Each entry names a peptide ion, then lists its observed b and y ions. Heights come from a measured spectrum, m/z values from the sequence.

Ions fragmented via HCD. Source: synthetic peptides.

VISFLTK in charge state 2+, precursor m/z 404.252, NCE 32
147.113 200 y1
213.160 180 b2
248.160 779 y2
300.192 10 b3
361.245 320 y3
508.313 120 y4
595.345 999 y5
708.429 250 y6

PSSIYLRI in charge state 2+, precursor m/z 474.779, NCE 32
132.102 20 y1
185.092 170 b2
272.124 70 b3
288.203 30 y2
385.208 20 b4
401.287 60 y3
409.232 20 b7++
564.350 340 y4
677.434 140 y5
764.466 599 y6
851.499 999 y7

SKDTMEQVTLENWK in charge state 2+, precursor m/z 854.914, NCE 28
147.113 154 y1
216.134 461 b2
331.161 461 b3
333.192 307 y2
432.209 154 b4
447.235 538 y3
563.249 384 b5
576.278 538 y4
689.362 384 y5
692.292 307 b6
790.409 999 y6
811.398 307 y13++
820.351 230 b7
889.478 538 y7
919.419 538 b8
1017.536 615 y8
1020.467 230 b9
1133.551 154 b10
1146.579 922 y9
1262.593 230 b11
1277.620 384 y10
1376.636 154 b12
1378.667 538 y11
1493.694 845 y12

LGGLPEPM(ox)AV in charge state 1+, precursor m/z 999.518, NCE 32
228.134 50 b3
336.159 50 y3
341.218 40 b4
433.212 999 y4
438.271 20 b5
567.314 50 b6
659.307 280 y6
772.391 10 y7
882.439 10 b9

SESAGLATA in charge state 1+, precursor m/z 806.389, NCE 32
191.103 631 y2
217.082 946 b2
262.140 263 y3
304.114 815 b3
375.151 237 b4
375.224 79 y4
432.173 999 b5
432.245 105 y5
503.282 53 y6
545.257 710 b6
590.314 53 y7
616.294 289 b7
717.341 105 b8